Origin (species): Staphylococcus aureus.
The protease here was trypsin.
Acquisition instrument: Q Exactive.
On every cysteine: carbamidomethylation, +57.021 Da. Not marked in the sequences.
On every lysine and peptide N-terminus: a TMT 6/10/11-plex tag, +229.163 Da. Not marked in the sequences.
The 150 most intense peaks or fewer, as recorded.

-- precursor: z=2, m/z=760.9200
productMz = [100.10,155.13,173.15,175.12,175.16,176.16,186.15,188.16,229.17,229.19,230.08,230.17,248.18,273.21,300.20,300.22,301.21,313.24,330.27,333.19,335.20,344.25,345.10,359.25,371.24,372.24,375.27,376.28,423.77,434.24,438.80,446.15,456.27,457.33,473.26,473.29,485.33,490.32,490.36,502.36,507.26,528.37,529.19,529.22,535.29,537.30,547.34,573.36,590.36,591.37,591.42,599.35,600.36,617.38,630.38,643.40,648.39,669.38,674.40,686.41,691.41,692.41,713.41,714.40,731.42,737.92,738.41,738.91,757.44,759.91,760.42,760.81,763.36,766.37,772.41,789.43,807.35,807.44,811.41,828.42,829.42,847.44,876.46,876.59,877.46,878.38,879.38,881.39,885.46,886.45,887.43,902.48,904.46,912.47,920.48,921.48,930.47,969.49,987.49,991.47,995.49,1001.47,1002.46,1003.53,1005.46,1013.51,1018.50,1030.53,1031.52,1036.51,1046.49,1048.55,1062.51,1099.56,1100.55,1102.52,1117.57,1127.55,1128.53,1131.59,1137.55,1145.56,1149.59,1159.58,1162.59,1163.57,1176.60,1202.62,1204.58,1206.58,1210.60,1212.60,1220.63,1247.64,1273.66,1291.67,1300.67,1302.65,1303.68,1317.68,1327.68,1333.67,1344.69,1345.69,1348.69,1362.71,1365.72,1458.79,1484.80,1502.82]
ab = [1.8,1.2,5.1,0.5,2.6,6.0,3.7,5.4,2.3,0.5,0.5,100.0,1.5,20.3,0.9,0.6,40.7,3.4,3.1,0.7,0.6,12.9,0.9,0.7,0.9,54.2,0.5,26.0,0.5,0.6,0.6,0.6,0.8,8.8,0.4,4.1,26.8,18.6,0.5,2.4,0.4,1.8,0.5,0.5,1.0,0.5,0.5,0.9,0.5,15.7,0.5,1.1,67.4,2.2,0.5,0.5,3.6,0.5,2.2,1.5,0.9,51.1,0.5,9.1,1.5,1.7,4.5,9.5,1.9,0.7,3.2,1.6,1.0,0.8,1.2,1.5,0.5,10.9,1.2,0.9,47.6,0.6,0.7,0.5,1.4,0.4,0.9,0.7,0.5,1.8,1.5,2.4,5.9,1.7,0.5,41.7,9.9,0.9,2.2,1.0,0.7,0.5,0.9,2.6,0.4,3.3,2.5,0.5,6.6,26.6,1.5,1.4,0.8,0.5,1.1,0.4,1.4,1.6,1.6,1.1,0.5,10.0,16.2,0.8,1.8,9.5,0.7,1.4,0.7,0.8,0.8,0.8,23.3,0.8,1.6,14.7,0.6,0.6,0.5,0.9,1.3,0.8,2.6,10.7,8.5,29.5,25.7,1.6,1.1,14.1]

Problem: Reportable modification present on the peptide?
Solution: No, none to report.

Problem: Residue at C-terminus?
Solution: Lysine, written K.

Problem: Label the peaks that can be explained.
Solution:
* 376.28 = y1
* 490.32 = y2
* 591.37 = y3
* 692.41 = y4
* 807.44 = y5
* 921.48 = y6
* 1036.51 = y7
* 1149.59 = y8
* 1220.63 = y9
* 301.21 = b1
* 372.24 = b2
* 485.33 = b3
* 600.36 = b4
* 714.40 = b5
* 829.42 = b6
* 930.47 = b7
* 1031.52 = b8
* 1145.56 = b9
* 359.25 = y1-NH3
* 473.29 = y2-NH3
* 573.36 = y3-H2O
* 674.40 = y4-H2O
* 789.43 = y5-H2O
* 904.46 = y6-NH3
* 1018.50 = y7-H2O
* 1131.59 = y8-H2O
* 1202.62 = y9-H2O
* 811.41 = b6-H2O
* 912.47 = b7-H2O
* 1013.51 = b8-H2O
* 1127.55 = b9-H2O
* 1128.53 = b9-NH3
* 273.21 = a1
* 344.25 = a2
* 457.33 = a3
* 686.41 = a5
* 902.48 = a7
* 1003.53 = a8
* 1117.57 = a9
* 230.08 = int DN
* 345.10 = int DND
* 446.15 = int DNDT
* 230.17 = tag ion

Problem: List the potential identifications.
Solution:
1. AAIDNDTTNK, probability 99%